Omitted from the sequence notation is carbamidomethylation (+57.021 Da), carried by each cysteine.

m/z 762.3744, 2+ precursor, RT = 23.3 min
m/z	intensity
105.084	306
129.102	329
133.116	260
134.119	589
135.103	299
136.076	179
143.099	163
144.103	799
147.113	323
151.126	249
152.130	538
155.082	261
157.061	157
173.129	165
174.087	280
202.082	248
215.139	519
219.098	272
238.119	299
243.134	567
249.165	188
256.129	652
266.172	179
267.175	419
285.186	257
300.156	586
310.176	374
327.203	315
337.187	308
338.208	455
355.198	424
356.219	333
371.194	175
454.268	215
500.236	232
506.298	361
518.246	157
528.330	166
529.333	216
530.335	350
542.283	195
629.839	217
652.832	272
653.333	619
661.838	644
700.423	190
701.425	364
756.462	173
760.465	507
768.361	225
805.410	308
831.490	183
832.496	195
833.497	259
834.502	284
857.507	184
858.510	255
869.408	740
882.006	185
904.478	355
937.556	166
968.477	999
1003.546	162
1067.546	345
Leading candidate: NSPGTVVTDM(+15.99)PVYK
Confidence: very high, 99%
Modifications: oxidation on M10
Chemical formula: C66H106N16O23S
Calculated monoisotopic mass: 1522.7337 Da
Precursor mass error: +0.3 ppm
Explained intensity: 40%
Cleavages seen: 9 of 13
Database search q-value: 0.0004
Order taken from the database: N1-S2, P3-T5, P11-V12
Fragment annotation:
mz,ion
147.113,y1
310.176,y2
506.298,y4
653.333,y5
768.361,y6
869.408,y7
968.477,y8
1067.546,y9
661.838,y12^2
202.082,b2
129.102,y1-H2O
805.410,y7-CH4SO
904.478,y8-CH4SO
1003.546,y9-CH4SO
629.839,y12-CH4SO^2
652.832,y12-H2O^2
174.087,a2
238.119,int(PGT-H2O)
256.129,int(PGT)
355.198,int(PGTV)
454.268,int(PGTVV)
136.076,immonium Y

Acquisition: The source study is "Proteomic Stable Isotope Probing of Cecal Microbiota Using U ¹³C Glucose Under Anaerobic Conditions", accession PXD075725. The proteins had been digested by trypsin. Spectra were recorded on Orbitrap Fusion Lumos using HCD fragmentation.